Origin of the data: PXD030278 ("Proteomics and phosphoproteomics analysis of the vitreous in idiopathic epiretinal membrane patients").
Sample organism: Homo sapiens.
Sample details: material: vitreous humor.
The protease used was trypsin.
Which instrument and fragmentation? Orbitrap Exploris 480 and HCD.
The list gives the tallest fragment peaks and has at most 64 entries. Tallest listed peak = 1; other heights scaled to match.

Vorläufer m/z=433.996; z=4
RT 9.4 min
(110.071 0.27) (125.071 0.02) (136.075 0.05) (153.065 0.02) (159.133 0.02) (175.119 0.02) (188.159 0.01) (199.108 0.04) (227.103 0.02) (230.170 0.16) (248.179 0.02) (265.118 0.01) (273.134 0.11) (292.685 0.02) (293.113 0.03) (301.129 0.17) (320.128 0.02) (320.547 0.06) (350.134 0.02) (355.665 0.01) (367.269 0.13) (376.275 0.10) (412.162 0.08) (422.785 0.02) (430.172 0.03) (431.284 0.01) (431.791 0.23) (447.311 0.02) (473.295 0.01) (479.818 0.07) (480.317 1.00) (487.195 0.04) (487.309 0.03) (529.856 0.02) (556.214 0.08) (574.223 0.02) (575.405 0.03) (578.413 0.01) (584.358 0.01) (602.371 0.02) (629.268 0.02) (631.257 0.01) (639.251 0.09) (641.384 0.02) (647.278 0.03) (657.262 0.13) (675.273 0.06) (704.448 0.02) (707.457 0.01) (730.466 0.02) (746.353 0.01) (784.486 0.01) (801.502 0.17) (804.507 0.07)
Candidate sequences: {"HYEGSTVPEK[TMT6plex]K[TMT6plex]": "secure"}
Modified residues: a TMT 6/10/11-plex tag on K10 and a TMT 6/10/11-plex tag on K11
Formula: C72[13C]8H127N17[15N]2O23
Intensity explained: 78%
Backbone bonds with an ion: 9 of 10
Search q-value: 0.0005
Protein: Haptoglobin (HP, P00738)
Residues: 312-322
Residues whose order the peaks leave open: H1-Y2
Peak assignments:
- imm H, 110.071
- imm Y, 136.075
- int PE-CO, 199.108
- int PE, 227.103
- cleaved tag, 230.170
- int YE-CO, 265.118
- a2, 273.134
- int YE, 293.113
- b2, 301.129
- y4+++, 320.547
- int YEG, 350.134
- y2++, 367.269
- y1, 376.275
- b3-H2O, 412.162
- y3-H2O++, 422.785
- b3, 430.172
- y3++, 431.791
- y4++, 480.317
- b4, 487.195
- int EK[TMT6plex], 487.309
- y5++, 529.856
- b5-H2O, 556.214
- b5, 574.223
- int PEK[TMT6plex], 584.358
- a6, 647.278
- b6-H2O, 657.262
- b6, 675.273